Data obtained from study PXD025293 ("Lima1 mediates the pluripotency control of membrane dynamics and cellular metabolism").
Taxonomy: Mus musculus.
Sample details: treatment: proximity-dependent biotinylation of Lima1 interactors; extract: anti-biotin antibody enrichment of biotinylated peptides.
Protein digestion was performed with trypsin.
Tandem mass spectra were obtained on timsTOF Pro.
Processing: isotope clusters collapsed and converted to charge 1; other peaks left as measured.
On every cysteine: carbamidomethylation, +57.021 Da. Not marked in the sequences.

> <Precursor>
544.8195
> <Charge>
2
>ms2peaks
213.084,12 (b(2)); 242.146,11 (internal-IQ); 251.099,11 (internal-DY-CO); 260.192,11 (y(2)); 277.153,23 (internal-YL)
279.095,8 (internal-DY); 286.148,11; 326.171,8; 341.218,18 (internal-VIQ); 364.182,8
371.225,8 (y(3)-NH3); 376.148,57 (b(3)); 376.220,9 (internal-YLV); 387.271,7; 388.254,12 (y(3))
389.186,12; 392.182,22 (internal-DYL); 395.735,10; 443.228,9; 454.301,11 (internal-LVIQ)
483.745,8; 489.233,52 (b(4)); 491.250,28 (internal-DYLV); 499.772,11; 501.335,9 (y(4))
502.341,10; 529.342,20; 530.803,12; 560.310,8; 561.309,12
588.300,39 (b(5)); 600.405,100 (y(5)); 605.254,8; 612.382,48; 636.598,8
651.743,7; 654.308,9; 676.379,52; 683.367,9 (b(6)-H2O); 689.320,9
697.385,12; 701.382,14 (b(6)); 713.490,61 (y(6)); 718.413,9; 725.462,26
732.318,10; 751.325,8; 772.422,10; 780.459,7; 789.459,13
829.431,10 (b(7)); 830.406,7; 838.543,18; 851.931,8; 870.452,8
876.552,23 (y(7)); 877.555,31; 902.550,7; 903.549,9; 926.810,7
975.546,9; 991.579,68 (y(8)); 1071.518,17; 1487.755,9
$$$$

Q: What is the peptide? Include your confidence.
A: PDYLVIQIK
Chance of being right: 0.99

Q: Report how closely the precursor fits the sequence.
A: m/z calculated: 544.8211. Resulting error: -3.0 ppm.

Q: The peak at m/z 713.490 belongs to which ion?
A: At m/z 713.490: y(6), corresponding to the last 6 residues (LVIQIK), charge 1+.

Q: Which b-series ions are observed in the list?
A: b2, b3, b4, b5, b6 and b7.

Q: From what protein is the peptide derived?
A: Ubiquitin carboxyl-terminal hydrolase 5 (Usp5, P56399), residues 566 to 574.